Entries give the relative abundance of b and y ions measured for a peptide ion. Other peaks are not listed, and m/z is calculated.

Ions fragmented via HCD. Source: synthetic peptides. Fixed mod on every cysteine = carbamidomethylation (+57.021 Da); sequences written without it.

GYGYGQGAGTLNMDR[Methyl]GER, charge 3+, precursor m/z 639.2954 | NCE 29
175.119	4	y1
221.092	20	b2
278.114	21	b3
441.177	2	b4
502.751	2	y8 2+
531.300	5	y4
581.785	17	y10 2+
617.304	12	y11 2+
645.815	67	y12 2+
646.327	46	y5
709.844	15	y13 2+
738.355	100	y14 2+
819.886	22	y15 2+
848.397	61	y16 2+

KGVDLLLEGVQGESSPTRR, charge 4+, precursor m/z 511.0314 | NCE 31
175.119	7	y1
265.164	2	y4 2+
285.192	2	b3
308.680	2	y5 2+
313.697	1	b6 2+
339.841	2	y9 3+
352.196	9	y6 2+
370.239	2	b7 2+
400.219	6	b4
416.717	3	y7 2+
434.761	2	b8 2+
445.228	42	y8 2+
463.271	1	b9 2+
509.257	59	y9 2+
513.303	33	b5
529.320	1	y4
558.791	11	y10 2+
587.302	100	y11 2+
626.387	63	b6
651.823	85	y12 2+
703.385	2	y6
708.365	35	y13 2+
739.471	22	b7
868.514	3	b8
889.449	1	y8
925.535	13	b9
1024.604	2	b10

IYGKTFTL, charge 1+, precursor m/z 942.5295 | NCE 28
277.155	19	b2
334.176	16	b3
462.271	57	b4
563.319	100	b5
609.361	33	y5
666.382	54	y6
710.387	62	b6
811.435	76	b7
829.445	30	y7

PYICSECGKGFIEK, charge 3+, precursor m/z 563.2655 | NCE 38
147.113	54	y1
261.123	100	b2
276.155	34	y2
374.207	16	b3
389.239	14	y3
469.742	8	y8 2+
534.238	10	b4
536.308	7	y4
576.744	3	b10 2+
577.779	9	y10 2+
593.329	36	y5
621.270	3	b5
650.278	3	b11 2+
657.794	27	y11 2+
714.336	7	y12 2+
721.424	9	y6
750.313	4	b6
778.446	21	y7
795.868	2	y13 2+
910.343	3	b7
938.476	21	y8
1067.519	9	y9
1152.481	3	b10
1154.551	21	y10
1299.550	2	b11
1314.582	14	y11

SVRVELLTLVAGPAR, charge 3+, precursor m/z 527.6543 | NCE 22
175.119	2	y1
236.137	1	y5 2+
285.672	11	y6 2+
342.214	5	y7 2+
342.706	3	b6 2+
343.209	17	y3
392.737	4	y8 2+
399.248	3	b7 2+
400.230	91	y4
449.771	19	b8 2+
471.267	100	y5
506.314	35	b9 2+
555.848	45	b10 2+
570.336	48	y6
591.366	13	b11 2+
619.877	2	y12 2+
683.420	9	y7
684.404	10	b6
784.468	8	y8
797.488	13	b7
898.536	24	b8
1011.620	31	b9

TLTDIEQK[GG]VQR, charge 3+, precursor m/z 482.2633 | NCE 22
175.119	3	y1
215.139	18	b2
303.178	5	y2
322.696	2	y4 2+
386.725	2	y5 2+
402.246	6	y3
431.214	1	b4
451.246	2	y6 2+
507.788	7	y7 2+
565.302	6	y8 2+
615.826	100	y9 2+
644.384	5	y4
672.367	6	y10 2+
772.442	4	y5
901.485	4	y6

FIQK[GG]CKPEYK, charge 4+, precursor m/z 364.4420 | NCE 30
147.113	35	y1
261.160	15	b2
268.639	31	y4 2+
310.176	81	y2
332.687	5	y5 2+
389.218	3	b3
412.702	21	y6 2+
439.219	9	y3
533.771	13	y7 2+
536.271	100	y4
664.366	13	y5
824.397	23	y6

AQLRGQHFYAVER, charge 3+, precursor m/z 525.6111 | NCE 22
175.119	11	y1
200.103	5	b2
304.162	2	y2
327.688	1	b6 2+
392.703	13	y6 2+
396.217	87	b7 2+
403.230	9	y3
461.233	16	y7 2+
469.751	100	b8 2+
474.267	36	y4
551.283	32	b9 2+
553.773	2	y9 2+
586.802	12	b10 2+
631.823	2	y10 2+
636.336	4	b11 2+
637.330	86	y5
654.368	14	b6
688.365	20	y11 2+
700.857	12	b12 2+
752.394	2	y12 2+
784.399	34	y6
791.427	19	b7
921.458	1	y7